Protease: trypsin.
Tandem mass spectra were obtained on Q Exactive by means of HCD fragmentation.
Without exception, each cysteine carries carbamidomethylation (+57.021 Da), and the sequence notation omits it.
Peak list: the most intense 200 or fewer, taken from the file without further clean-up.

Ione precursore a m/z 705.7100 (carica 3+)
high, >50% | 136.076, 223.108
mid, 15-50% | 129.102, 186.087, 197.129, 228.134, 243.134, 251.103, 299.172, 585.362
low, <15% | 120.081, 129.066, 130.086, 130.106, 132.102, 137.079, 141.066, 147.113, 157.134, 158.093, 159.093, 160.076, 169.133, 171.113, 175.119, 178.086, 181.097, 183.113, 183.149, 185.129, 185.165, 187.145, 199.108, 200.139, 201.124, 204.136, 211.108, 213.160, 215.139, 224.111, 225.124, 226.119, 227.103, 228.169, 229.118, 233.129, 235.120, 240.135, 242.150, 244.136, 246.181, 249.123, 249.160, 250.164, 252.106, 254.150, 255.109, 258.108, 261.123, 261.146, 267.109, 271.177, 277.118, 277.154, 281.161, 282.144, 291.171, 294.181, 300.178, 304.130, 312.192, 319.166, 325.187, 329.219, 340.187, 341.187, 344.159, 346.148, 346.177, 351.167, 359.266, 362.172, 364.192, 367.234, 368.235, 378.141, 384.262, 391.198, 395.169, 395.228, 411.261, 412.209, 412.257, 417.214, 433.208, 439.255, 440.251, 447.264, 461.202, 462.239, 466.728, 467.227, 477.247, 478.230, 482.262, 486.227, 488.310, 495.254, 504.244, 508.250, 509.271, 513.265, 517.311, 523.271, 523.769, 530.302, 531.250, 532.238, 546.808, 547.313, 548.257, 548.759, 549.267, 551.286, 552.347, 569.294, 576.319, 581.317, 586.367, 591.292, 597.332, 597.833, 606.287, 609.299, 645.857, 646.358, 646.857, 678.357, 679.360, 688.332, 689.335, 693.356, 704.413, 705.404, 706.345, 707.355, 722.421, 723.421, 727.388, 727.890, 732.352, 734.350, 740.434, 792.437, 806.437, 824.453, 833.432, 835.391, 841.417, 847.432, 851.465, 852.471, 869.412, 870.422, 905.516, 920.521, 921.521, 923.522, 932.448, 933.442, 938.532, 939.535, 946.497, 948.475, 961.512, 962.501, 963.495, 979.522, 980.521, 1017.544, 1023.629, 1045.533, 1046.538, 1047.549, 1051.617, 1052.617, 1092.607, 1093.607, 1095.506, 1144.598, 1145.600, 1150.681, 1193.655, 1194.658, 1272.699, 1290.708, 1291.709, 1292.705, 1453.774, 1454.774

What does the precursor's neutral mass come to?
2114.108 Da, calculated as (m/z − 1.00728) × 3.

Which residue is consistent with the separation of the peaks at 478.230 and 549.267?
The spacing comes out at 71.037. That corresponds to alanine (A), residue mass 71.037.

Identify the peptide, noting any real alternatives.
SYLNAIYPTLQEHPEIVK
ID confidence: 99%

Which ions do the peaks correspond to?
{"129.10": "y1-H2O", "130.09": "y1-NH3", "130.11": "y1-H2O isotope", "136.08": "imm Y", "137.08": "imm Y isotope", "147.11": "y1", "157.13": "AI-CO internal", "158.09": "NA-CO internal", "171.11": "PT-CO internal", "181.10": "PT-H2O internal", "185.13": "AI internal", "185.17": "IV-CO internal", "186.09": "NA internal", "187.15": "TL-CO internal", "197.13": "TL-H2O internal", "199.11": "PT internal", "200.14": "LN-CO internal", "213.16": "IV internal", "215.14": "TL internal", "223.11": "a2", "224.11": "a2 isotope", "225.12": "EI-H2O internal", "227.10": "PE internal", "228.13": "LN internal", "228.17": "y2-H2O", "233.13": "YP-CO internal", "235.12": "HP internal", "242.15": "LQ internal", "243.13": "EI internal", "244.14": "EI internal isotope", "246.18": "y2", "249.16": "YL-CO internal", "250.16": "YL-CO internal isotope", "251.10": "b2", "252.11": "b2 isotope", "258.11": "QE internal", "261.12": "YP internal", "267.11": "EH internal", "277.15": "YL internal", "294.18": "PTL-H2O internal", "299.17": "LNA internal", "300.18": "LNA internal isotope", "312.19": "PTL internal", "340.19": "PEI internal", "341.19": "PEI internal isotope", "344.16": "YPT-H2O internal", "346.18": "b3-H2O", "359.27": "y3", "362.17": "YPT internal", "364.19": "b3", "391.20": "YLN internal", "395.17": "QEH internal", "412.26": "LNAI internal", "439.26": "PEIV internal", "440.25": "PTLQ internal", "461.20": "b4-NH3", "462.24": "YLNA internal", "477.25": "HPEI internal", "478.23": "b4", "488.31": "y4", "508.25": "LQEH internal", "532.24": "b5-NH3", "546.81": "y9 2+", "547.31": "y9 2+ isotope", "549.27": "b5", "569.29": "PTLQE internal", "585.36": "y5", "586.37": "y5 isotope", "597.33": "y10 2+", "597.83": "y10 2+ isotope", "645.86": "y11 2+", "646.36": "y11 2+ isotope", "646.86": "y11 2+ 2nd isotope", "722.42": "y6", "723.42": "y6 isotope", "727.39": "y12 2+", "727.89": "y12 2+ isotope", "851.47": "y7", "852.47": "y7 isotope", "961.51": "y8-H2O", "962.50": "y8-NH3", "979.52": "y8", "980.52": "y8 isotope", "1092.61": "y9", "1093.61": "y9 isotope", "1193.66": "y10", "1194.66": "y10 isotope", "1272.70": "y11-H2O", "1290.71": "y11", "1291.71": "y11 isotope", "1292.71": "y11 2nd isotope", "1453.77": "y12", "1454.77": "y12 isotope"}

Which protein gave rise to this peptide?
Phosphoribosylformylglycinamidine cyclo-ligase (purM, Q73N89), residues 247 to 264.